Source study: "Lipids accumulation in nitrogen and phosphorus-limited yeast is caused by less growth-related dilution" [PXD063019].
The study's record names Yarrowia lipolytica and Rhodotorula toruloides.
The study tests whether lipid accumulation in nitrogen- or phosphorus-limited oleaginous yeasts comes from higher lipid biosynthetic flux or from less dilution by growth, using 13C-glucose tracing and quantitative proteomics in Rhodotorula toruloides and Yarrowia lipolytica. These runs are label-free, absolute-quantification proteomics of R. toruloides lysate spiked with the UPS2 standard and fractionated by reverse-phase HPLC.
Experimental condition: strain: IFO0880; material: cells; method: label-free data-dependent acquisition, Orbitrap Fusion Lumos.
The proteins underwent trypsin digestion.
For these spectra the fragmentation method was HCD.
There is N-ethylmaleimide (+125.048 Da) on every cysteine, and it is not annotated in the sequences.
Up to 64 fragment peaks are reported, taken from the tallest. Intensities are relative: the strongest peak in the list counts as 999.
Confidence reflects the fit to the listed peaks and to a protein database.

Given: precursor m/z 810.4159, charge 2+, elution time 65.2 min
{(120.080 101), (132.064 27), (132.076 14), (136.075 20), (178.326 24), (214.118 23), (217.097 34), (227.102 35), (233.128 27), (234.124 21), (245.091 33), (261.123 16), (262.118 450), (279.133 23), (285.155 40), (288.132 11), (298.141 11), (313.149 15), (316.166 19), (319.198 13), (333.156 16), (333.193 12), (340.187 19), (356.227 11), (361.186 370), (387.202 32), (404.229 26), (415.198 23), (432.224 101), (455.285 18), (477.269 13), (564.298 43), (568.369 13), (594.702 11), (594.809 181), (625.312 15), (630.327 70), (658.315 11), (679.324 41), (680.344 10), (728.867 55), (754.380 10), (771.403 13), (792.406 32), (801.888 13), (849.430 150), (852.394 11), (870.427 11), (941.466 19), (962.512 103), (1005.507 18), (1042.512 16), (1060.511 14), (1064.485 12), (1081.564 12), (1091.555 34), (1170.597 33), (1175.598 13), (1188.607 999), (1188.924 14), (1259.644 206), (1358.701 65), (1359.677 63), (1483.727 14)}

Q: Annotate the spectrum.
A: 1188.607 (y12), 262.118 (b2), 361.186 (b3), 1259.644 (y13), 594.809 (y12++), 849.430 (y9), 962.512 (y10), 120.080 (imm F), 432.224 (b4), 630.327 (y13++), 564.298 (y6), 679.324 (y7), 285.155 (int(NVA)), 227.102 (int(PE)), 1091.555 (y11), 245.091 (b2-NH3), 1170.597 (y12-H2O), 792.406 (y8), 404.229 (a4), 214.118 (int(NV)), 415.198 (b4-NH3), 234.124 (a2), 340.187 (int(PEL)), 477.269 (y5), 771.403 (b7), 319.198 (y3), 333.193 (a3), 658.315 (b6), 298.141 (int(APE)), 754.380 (b7-NH3)

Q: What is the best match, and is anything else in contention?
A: FNVAPELGLDSSAATK
Probability correct: 99%

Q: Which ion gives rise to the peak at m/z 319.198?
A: The m/z 319.198 peak is y3, meaning the last 3 residues (ATK), charge 1+.

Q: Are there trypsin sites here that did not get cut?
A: No.